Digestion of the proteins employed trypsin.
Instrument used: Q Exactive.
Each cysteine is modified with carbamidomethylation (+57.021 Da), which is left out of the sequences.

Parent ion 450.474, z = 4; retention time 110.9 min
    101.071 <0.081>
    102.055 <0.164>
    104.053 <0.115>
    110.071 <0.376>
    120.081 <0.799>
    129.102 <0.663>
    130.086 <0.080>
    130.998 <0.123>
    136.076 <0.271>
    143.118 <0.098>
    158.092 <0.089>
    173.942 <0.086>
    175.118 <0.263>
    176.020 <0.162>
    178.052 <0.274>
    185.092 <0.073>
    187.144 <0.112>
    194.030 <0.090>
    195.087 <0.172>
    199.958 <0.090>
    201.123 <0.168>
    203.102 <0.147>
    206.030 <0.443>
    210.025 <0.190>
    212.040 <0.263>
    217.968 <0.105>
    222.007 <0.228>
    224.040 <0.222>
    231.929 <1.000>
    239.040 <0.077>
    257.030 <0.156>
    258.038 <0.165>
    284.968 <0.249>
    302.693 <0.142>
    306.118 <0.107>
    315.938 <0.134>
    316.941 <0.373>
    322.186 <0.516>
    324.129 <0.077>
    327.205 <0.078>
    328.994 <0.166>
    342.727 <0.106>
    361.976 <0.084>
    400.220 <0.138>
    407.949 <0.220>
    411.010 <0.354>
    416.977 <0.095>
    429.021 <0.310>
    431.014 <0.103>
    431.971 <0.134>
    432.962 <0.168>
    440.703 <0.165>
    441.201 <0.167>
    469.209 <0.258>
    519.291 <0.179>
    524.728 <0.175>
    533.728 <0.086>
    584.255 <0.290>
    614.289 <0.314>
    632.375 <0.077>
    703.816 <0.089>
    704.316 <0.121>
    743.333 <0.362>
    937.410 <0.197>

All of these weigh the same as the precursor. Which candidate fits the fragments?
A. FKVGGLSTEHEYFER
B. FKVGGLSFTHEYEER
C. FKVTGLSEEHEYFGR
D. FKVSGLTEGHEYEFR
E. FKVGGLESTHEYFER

Choice D, FKVSGLTEGHEYEFR.

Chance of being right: 99%
Assignments: y1 (175.118); y2 (322.186); y4 (614.289); y5 (743.333); y6++ (440.703); y7 (937.410); y7++ (469.209); y8++ (533.728); y9++ (584.255); b5 (519.291); b6 (632.375); y1-NH3 (158.092); y8-H2O++ (524.728); y12-H2O++ (703.816); y12-NH3++ (704.316); int(EGH-H2O) (306.118); int(EGH) (324.129); Imm-E (102.055); Imm-H (110.071); Imm-F (120.081); Imm-Y (136.076); y6++ isotope (441.201)